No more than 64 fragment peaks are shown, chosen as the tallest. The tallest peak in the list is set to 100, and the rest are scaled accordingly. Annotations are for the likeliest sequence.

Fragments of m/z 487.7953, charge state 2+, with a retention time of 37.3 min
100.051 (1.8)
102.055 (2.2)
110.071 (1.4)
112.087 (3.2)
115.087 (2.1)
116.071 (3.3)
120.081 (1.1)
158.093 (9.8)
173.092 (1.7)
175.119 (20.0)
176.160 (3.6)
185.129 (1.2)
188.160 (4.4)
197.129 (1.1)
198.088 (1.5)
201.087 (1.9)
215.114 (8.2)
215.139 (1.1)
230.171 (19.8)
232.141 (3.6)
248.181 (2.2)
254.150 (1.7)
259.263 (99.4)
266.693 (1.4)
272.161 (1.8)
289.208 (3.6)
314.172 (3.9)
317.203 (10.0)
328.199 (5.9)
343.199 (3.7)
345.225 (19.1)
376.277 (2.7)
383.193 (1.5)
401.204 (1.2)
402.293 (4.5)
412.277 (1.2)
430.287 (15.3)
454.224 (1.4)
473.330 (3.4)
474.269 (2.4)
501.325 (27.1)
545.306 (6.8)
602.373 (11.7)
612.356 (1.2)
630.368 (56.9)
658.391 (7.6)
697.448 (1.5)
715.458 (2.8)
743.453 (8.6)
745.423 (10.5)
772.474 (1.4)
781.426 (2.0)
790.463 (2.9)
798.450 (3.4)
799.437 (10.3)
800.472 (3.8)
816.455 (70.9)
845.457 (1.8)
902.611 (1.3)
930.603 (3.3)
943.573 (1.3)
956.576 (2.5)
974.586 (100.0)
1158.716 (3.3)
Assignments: 102.055 is imm(E), 112.087 is imm(R-NH3), 158.093 is y1-NH3, 175.119 is y1, 215.114 is y2-NH3, 230.171 is cleaved tag, 232.141 is y2, 289.208 is a1, 314.172 is internal-LAE, 317.203 is b1, 328.199 is y3-NH3, 345.225 is y3, 402.293 is a2, 412.277 is b2-H2O, 430.287 is b2, 473.330 is a3, 474.269 is y4, 501.325 is b3, 545.306 is y5, 602.373 is a4, 612.356 is b4-H2O, 630.368 is b4, 658.391 is y6, 715.458 is a5, 743.453 is b5, 772.474 is a6, 800.472 is b6, 974.586 is precursor
Suggested sequence: [TMT6plex]-SLAELGR
Estimated probability: 0.99
Not ruled out: nothing close
Error: +0.1 ppm; Bonds covered: 6 of 6; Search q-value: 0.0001; Observed mass: 973.576 Da; Order not shown by the fragments: none

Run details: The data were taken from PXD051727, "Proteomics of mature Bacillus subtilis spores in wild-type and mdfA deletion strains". The sample was taken from Bacillus subtilis PY79. Protease: trypsin. The data come from Orbitrap Fusion.